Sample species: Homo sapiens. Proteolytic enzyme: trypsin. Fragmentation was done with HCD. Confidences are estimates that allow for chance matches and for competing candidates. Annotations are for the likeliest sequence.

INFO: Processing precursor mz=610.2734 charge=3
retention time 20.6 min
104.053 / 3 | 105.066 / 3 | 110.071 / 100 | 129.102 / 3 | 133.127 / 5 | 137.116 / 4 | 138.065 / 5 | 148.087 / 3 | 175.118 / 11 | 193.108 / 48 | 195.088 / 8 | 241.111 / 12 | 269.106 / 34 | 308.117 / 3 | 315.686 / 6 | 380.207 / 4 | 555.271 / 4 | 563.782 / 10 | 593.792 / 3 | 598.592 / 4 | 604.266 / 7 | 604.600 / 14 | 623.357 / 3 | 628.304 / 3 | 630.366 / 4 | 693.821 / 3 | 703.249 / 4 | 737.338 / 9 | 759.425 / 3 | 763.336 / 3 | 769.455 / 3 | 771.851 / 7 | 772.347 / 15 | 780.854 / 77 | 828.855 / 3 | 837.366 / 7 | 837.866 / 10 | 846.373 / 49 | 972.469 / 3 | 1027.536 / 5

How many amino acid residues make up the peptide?
Length: 15 residues.

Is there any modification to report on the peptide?
No, none.

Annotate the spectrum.
175.118 is y1 +R, 630.366 is y5, 315.686 is y5++, 380.207 is y6++ +E, 563.782 is y9++ +HTE, 628.304 is y10++ +E, 693.821 is y11++ +M, 737.338 is y12++ +S, 780.854 is y13++ +S, 846.373 is y14++ +M, 269.106 is b2 +HM, 703.249 is b6, 972.469 is y8-NH3, 555.271 is y9-NH3++, 771.851 is y13-H2O++, 772.347 is y13-NH3++, 837.366 is y14-H2O++, 837.866 is y14-NH3++, 241.111 is a2, 604.266 is precursor-H2O+++, 604.600 is precursor-NH3+++, 104.053 is M immonium, 110.071 is H immonium

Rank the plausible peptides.
HMSSMEHTEEGLRER (99%)

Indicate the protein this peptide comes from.
BCAS3 microtubule associated cell migration factor (BCAS3, Q9H6U6), residues 847 to 861.

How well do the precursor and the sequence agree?
m/z calculated: 610.2737. Resulting error: -0.5 ppm.

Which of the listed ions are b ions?
b2 and b6.